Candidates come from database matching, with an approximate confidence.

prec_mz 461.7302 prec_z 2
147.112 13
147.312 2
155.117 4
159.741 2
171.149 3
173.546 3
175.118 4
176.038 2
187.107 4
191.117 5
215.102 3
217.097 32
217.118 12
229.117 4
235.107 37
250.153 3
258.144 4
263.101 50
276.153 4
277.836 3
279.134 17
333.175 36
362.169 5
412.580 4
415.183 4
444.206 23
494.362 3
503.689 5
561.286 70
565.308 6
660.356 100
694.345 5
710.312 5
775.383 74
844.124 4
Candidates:
#1 FDVVEGEK (confidence 0.99)
PTMs: none | Elemental formula: C41H63N9O15 | Theoretical neutral mass: 921.4444 Da | Error: +1.6 ppm | Matched intensity: 78% | Cleavages seen: 6 of 7 | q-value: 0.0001 | Neutral mass: 921.446 Da | Residues whose order the peaks leave open: V4-E5
Annotated peaks:
y1 147.112
internal DV-CO 187.107
internal DV 215.102
internal VE 229.117
a2 235.107
y2-H2O 258.144
b2 263.101
y2 276.153
y3 333.175
b3 362.169
internal VEGE 415.183
y4-H2O 444.206
y5 561.286
y6 660.356
y7 775.383

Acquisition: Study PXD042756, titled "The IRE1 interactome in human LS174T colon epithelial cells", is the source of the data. Species: Homo sapiens. Experimental condition: strain: LS174T; material: colon epithelial cell line. Peptides were produced with trypsin as the protease. For these measurements the instrument was Q Exactive. Peaks come from MaxQuant's processed lists, in which most multiply charged fragments are given as 1+.